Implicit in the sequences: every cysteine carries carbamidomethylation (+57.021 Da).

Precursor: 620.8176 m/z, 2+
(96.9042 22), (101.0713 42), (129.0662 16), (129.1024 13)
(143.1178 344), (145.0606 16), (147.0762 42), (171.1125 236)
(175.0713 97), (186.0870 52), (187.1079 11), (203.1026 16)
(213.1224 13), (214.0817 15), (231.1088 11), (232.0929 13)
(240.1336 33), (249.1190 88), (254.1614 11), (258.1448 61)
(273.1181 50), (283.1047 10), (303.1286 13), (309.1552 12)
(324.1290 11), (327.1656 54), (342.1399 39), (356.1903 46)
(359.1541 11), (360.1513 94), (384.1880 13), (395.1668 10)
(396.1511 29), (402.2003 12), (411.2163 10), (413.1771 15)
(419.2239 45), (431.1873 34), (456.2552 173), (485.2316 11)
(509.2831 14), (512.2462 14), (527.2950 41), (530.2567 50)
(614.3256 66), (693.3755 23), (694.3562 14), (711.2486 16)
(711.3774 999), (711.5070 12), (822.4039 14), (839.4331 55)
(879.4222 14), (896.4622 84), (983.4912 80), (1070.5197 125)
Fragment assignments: 101.0713 = imm Q, 143.1178 = a2, 145.0606 = internal-SG, 147.0762 = internal-SS-CO, 171.1125 = b2, 175.0713 = internal-SS, 186.0870 = internal-GQ, 187.1079 = internal-VS, 203.1026 = y2, 214.0817 = internal-SSG-H2O, 232.0929 = internal-SSG, 240.1336 = b3-H2O, 254.1614 = internal-PR, 258.1448 = b3, 273.1181 = internal-SGQ, 327.1656 = b4-H2O, 356.1903 = y7++, 360.1513 = internal-SSGQ, 384.1880 = b5-H2O, 402.2003 = b5, 411.2163 = y8-H2O++, 456.2552 = y4, 509.2831 = y5-H2O, 512.2462 = b6-H2O, 527.2950 = y5, 530.2567 = b6, 614.3256 = y6, 693.3755 = y7-H2O, 694.3562 = y7-NH3, 711.3774 = y7, 822.4039 = y8-NH3, 839.4331 = y8, 879.4222 = y9-NH3, 896.4622 = y9, 983.4912 = y10, 1070.5197 = y11
Best hit: AVSSGQPSAPRPS
Match confidence: very high
Mods: none
Chemical formula: C51H85N17O19
Monoisotopic mass: 1239.6208 Da
Bonds covered: 9 of 12
Precursor neutral mass: 1239.621 Da
Specificity: one end was not made by the enzyme
Order taken from the database: A1-V2, P10-R11, P12-S13

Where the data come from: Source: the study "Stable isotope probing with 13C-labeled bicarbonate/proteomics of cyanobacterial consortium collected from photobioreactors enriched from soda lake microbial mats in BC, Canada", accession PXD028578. The sample material stems from Phormidium sp. OSCR. Sample details: material: cell pellet; treatment: 13C-bicarbonate (2% 13C); setting: stirred photobioreactor, 16:8 h light:dark. Protease for the digest: trypsin. MS instrument: Q Exactive | fragmentation: HCD.